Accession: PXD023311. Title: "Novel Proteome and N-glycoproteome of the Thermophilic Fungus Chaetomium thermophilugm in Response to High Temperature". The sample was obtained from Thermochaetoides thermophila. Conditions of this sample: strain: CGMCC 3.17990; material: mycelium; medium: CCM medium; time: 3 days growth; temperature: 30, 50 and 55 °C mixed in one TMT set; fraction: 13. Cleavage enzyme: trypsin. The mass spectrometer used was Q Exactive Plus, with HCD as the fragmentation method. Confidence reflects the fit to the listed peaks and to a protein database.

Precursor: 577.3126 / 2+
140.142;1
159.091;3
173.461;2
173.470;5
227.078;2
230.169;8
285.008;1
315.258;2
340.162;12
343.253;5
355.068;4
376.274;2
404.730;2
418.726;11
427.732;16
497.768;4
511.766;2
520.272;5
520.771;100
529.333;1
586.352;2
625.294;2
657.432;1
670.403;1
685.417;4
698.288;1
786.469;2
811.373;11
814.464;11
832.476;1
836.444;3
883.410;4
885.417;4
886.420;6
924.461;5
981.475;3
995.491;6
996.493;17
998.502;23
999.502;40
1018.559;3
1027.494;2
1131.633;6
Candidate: (tmt)-IWGVEWL with a sodium ion in place of a proton (+21.982 Da); the site is not settled
Probability: 0.40
Other contenders: anything else, 0.60
Neutral mass: 1152.611 Da
Ion assignments: 811.37 -> y(6), 230.17 -> whole tag, 343.25 -> b(1), 685.42 -> b(4), 159.09 -> imm W, 836.44 -> b(5), 315.26 -> a(1), 625.29 -> y(5), 586.35 -> b(3), 529.33 -> b(2)